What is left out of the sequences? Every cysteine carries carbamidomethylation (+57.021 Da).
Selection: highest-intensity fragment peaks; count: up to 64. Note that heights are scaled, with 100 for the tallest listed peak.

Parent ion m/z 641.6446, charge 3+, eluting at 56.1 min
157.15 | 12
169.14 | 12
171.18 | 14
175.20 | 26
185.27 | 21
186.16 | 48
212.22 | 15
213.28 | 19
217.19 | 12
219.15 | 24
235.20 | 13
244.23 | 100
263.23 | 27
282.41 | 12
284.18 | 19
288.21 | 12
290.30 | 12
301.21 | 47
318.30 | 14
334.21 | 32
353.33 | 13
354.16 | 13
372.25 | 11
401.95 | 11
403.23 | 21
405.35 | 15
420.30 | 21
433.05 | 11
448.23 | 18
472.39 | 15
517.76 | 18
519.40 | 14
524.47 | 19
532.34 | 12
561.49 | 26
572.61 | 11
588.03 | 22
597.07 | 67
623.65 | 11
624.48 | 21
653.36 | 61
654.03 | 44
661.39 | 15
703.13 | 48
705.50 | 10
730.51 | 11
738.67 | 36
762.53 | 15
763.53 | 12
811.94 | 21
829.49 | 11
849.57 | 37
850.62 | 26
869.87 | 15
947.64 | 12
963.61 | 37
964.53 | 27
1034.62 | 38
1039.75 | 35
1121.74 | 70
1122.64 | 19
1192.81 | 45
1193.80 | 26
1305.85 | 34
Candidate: GGADFAVLASANSTENKDR
Est. probability: 99%
Mass error: -0.5 ppm; Share of listed intensity explained: 57%; Bond coverage: 15 of 18; Measured neutral mass: 1921.912 Da
Peak labels:
1121.74 y10
597.07 y11 2+
653.36 y12 2+
703.13 y13 2+
186.16 b3
301.21 b4
1192.81 y11
1034.62 y9
963.61 y8
849.57 y7
738.67 y14 2+
1305.85 y12
964.53 y8 isotope
561.49 y10 2+
1193.80 y11 isotope
175.20 y1
588.03 y11-H2O 2+
420.30 a5
811.94 y15 2+
1122.64 y10 isotope
517.76 y9 2+
448.23 b5
762.53 y6
661.39 y5
869.87 y16 2+
519.40 b6
532.34 y4
290.30 y2
572.61 b13-H2O 2+
401.95 b9 2+

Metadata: The origin of the sample is Deinococcus radiodurans R1 = ATCC 13939 = DSM 20539. The sample: strain: R1 (ATCC 13939); material: whole-cell lysate; genotype: wild type; treatment: 8-oxoG-modified RNA bait; medium: TGY; time: harvested at OD600 0.8; extract: RNA affinity pull-down eluate. Cleaved with trypsin. Peptide fragmentation: HCD. Low-resolution MS/MS; allow 0.5 m/z on fragment masses.